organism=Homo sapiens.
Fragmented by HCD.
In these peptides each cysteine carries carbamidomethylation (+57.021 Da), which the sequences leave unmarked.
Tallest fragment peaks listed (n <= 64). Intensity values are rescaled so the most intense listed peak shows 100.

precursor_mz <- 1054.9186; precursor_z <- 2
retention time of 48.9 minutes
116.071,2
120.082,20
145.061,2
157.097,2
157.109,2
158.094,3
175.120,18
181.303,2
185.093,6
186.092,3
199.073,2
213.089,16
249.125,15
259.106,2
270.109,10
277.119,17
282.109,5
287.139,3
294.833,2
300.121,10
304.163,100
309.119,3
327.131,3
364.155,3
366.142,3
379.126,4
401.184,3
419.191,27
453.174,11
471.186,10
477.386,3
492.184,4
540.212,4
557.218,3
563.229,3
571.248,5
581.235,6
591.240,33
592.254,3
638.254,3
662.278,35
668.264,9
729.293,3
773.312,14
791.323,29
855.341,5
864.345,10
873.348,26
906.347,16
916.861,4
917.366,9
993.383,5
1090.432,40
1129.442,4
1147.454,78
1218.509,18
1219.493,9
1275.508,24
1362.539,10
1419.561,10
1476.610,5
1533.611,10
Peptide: FESPDGGGSGAGPSDEAGDDER
Estimated confidence: 99%
Modified residues: none
Elemental formula: C83H121N25O40
Theoretical neutral mass: 2107.8203 Da
Precursor error: +1.1 ppm
Matched intensity: 87%
Bond coverage: 18 of 21
Protein: Voltage-gated potassium channel KCNC4 (KCNC4, Q03721)
Location: 161-182
Protein's organism: Homo sapiens
Precursor neutral mass: 2107.823 Da
Order taken from the database: F1-E2, P4-D5, G18-D19
Interpreted peaks:
116.071,2 none
120.082,20 Imm-F
145.061,2 GS internal
157.097,2 SP-28 internal
157.109,2 y1-18
158.094,3 y1-17
175.120,18 y1
181.303,2 none
185.093,6 SP internal
186.092,3 none
199.073,2 none
213.089,16 PD internal
249.125,15 a2
259.106,2 b2-18
270.109,10 PDG internal
277.119,17 b2
282.109,5 SPD-18 internal
287.139,3 y2-17
294.833,2 none
300.121,10 SPD internal
304.163,100 y2
309.119,3 none
327.131,3 PDGG internal
364.155,3 b3
366.142,3 none
379.126,4 none
401.184,3 y3-18
419.191,27 y3
453.174,11 none
471.186,10 PDGGGS internal
477.386,3 none
492.184,4 none
540.212,4 none
557.218,3 none
563.229,3 none
571.248,5 none
581.235,6 none
591.240,33 y5
592.254,3 none
638.254,3 y13^2
662.278,35 y6
668.264,9 none
729.293,3 b8-18
773.312,14 y7-18
791.323,29 y7
855.341,5 none
864.345,10 y19-18^2
873.348,26 y19^2
906.347,16 y8
916.861,4 y20^2
917.366,9 none
993.383,5 y9
1090.432,40 y10
1129.442,4 y11-18
1147.454,78 y11
1218.509,18 y12
1219.493,9 none
1275.508,24 y13
1362.539,10 y14
1419.561,10 y15
1476.610,5 y16
1533.611,10 y17